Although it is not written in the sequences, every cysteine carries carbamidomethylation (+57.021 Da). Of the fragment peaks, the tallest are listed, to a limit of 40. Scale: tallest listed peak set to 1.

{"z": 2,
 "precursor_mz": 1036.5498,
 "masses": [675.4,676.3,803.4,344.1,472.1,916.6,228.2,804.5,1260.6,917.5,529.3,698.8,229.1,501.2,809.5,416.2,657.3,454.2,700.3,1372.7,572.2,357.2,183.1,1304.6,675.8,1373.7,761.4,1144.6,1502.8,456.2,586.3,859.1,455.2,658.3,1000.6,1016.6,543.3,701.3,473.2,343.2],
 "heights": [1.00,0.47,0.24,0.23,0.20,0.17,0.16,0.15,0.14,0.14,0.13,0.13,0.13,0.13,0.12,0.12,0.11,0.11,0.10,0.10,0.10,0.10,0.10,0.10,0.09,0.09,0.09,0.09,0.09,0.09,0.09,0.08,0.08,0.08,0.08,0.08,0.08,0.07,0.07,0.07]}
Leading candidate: GAVEDVELDEVLKPGFGGIK
Posterior probability: 90%
Modified residues: none | Elemental formula: C93H150N22O31 | Matched intensity: 48% | Bond coverage: 8 of 19 | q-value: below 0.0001 | Source protein: Nitrogenase iron protein (nifH, O34106) | Location: 65-84 | Species: Trichodesmium erythraeum | Observed mass: 2071.085 Da
Annotation: b3 at 228.2, b4 at 357.2, b5-H2O at 454.2, b5 at 472.1, b5 isotope at 473.2, a6 at 543.3, y7-H2O at 657.3, y7 at 675.4, b7 at 700.3, y8 at 803.4, y8 isotope at 804.5, y9 at 916.6, y11 at 1144.6, y13 at 1372.7, y13 isotope at 1373.7

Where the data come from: The sample comes from Trichodesmium erythraeum IMS101. Sample conditions: strain: IMS101. Digestion of the proteins employed trypsin. Data were collected on Orbitrap Fusion. Fragment masses are of low resolution, good to about 0.5 m/z.